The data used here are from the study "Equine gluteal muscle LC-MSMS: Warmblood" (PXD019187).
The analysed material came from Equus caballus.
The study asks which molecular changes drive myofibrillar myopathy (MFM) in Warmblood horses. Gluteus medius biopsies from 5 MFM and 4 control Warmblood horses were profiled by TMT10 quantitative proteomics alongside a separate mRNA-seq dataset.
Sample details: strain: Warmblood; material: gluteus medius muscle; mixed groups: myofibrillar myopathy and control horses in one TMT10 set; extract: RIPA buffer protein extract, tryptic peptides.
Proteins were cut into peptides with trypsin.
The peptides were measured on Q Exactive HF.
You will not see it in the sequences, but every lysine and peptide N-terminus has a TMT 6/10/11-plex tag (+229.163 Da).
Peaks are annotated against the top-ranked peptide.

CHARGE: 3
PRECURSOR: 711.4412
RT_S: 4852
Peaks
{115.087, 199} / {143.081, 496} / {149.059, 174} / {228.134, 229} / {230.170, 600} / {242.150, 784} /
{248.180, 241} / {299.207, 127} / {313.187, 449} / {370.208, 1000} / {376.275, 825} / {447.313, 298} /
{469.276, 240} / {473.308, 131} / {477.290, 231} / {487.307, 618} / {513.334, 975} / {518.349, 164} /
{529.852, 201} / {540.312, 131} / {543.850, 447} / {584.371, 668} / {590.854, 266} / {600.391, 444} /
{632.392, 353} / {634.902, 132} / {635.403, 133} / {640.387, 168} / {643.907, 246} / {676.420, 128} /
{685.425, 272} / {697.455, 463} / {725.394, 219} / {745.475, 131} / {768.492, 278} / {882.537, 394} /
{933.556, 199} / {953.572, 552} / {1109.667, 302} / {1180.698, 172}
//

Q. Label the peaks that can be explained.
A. 376.275 y1 +K, 447.313 y2 +A, 518.349 y3 +A, 632.392 y4 +N, 745.475 y5 +L, 933.556 y7 +ST, 487.307 b5++, 543.850 b6++ +L, 600.391 b7++ +I, 643.907 b8++ +S, 634.902 b8-H2O++, 685.425 b9-H2O++, 370.208 int. LNAA, 230.170 cleaved tag, 635.403 b8-H2O++ isotope

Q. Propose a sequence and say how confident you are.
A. KSLGELISTLNAAK, 99%

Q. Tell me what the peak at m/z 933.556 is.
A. The ion observed at m/z 933.556 is y7. It represents the last 7 residues (STLNAAK), charge 1+.

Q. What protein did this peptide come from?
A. Triosephosphate isomerase (TPI1, F6TZS9), residues 57 to 70.

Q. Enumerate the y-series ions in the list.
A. y1, y2, y3, y4, y5 and y7.

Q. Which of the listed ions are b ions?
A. b5, b6, b7 and b8.